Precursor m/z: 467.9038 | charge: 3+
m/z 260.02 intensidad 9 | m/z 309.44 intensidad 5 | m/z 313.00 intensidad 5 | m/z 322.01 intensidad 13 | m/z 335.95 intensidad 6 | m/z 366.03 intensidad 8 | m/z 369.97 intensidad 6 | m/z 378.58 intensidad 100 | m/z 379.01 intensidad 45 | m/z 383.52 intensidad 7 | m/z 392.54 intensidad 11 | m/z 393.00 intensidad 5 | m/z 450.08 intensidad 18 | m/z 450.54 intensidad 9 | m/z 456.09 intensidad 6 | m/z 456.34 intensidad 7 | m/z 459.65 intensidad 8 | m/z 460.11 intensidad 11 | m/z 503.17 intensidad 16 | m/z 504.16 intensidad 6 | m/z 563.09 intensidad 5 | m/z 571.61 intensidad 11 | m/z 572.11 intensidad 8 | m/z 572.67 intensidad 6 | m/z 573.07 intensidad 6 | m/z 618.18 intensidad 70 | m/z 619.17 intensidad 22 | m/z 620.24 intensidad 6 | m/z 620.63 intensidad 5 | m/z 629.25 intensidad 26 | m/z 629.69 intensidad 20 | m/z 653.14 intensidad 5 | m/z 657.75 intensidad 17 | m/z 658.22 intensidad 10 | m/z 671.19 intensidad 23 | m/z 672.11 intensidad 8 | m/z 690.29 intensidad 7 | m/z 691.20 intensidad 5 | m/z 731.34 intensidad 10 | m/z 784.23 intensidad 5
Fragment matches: [(260.02, "y2"), (503.17, "y4"), (618.18, "y5"), (731.34, "y6"), (366.03, "y6(2+)"), (629.25, "y10(2+)"), (657.75, "y11(2+)"), (671.19, "b6"), (784.23, "b7"), (392.54, "b7(2+)"), (450.08, "b8(2+)"), (571.61, "b10(2+)"), (619.17, "y5 isotope"), (672.11, "b6 isotope")]
Assignment: SGIHEFIDNEIK 0.99
Modifications: none; Mass error: -2.9 ppm; Cleavages seen: 6 of 11; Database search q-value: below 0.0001; Neutral mass: 1400.690 Da; Order taken from the database: I3-F6, N9-E10, I11-K12

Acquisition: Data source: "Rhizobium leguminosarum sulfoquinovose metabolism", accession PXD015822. Taxon: Rhizobium cf. leguminosarum. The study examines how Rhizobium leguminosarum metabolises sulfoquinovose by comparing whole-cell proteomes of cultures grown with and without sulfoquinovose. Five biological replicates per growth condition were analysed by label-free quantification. Recorded for this sample: material: whole cell lysate; treatment: sulfoquinovose. Cleaved with trypsin. Instrument = LTQ Orbitrap Elite; fragmentation = CID. Fragments were measured at unit resolution, so match them within 0.5 m/z.